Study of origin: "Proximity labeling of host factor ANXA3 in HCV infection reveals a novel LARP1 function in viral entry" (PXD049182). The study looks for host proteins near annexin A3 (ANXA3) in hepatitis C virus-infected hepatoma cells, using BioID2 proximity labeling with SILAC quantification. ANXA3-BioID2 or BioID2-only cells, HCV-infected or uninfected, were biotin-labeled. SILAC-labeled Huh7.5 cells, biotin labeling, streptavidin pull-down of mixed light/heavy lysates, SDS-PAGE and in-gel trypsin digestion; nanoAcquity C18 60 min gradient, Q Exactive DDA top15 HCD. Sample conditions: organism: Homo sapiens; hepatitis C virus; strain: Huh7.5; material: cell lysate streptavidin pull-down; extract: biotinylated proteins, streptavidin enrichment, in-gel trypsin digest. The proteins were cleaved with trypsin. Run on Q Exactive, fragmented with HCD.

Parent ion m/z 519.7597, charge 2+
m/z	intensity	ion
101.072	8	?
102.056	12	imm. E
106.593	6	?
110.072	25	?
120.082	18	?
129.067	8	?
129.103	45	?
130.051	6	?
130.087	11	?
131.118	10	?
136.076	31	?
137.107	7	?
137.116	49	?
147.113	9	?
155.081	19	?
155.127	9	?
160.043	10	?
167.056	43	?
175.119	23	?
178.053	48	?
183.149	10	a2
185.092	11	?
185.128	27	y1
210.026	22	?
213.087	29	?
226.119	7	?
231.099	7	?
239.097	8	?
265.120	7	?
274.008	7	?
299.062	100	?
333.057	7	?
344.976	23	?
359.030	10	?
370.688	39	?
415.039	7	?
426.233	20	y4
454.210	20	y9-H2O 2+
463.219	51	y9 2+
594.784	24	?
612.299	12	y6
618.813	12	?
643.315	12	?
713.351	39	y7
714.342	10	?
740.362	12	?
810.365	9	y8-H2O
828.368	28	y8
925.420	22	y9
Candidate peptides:
1. LPDTGEGPSR[+10.0083] (high)
PTMs: a heavy SILAC label on R10
Monoisotopic mass: 1037.5017 Da
Explained intensity: 25%
Backbone bonds with an ion: 6 of 9